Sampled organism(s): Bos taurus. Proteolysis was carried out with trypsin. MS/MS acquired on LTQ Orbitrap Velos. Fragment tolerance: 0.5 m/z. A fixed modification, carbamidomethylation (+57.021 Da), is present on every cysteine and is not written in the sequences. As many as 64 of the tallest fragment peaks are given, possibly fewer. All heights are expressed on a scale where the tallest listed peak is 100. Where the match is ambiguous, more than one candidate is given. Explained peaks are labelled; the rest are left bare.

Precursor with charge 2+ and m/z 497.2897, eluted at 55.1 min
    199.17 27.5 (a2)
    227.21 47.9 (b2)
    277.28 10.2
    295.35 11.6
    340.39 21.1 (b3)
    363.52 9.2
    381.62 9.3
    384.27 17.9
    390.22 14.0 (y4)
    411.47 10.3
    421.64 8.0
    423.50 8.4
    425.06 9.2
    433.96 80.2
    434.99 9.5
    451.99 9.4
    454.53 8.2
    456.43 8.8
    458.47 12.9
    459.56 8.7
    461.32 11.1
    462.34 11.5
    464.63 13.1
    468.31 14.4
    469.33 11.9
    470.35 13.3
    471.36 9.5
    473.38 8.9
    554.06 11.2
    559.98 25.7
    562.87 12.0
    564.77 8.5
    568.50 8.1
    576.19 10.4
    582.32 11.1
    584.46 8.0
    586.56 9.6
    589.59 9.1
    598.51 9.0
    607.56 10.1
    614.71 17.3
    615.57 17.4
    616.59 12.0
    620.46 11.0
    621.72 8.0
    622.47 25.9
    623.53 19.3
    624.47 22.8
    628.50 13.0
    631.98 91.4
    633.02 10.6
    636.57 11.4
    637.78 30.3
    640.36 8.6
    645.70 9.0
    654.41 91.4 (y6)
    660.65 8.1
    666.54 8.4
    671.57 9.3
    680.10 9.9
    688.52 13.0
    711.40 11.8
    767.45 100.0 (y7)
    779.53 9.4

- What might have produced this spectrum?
  LLLTYGASR, high

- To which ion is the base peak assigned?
  The m/z 767.45 peak is y7, meaning the last 7 residues (LTYGASR), charge 1+.

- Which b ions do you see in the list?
  b2 and b3.

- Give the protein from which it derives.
  BRCA1-associated RING domain protein 1 (BARD1, F1MAV4), residues 508 to 516.

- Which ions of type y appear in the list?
  y4, y6 and y7.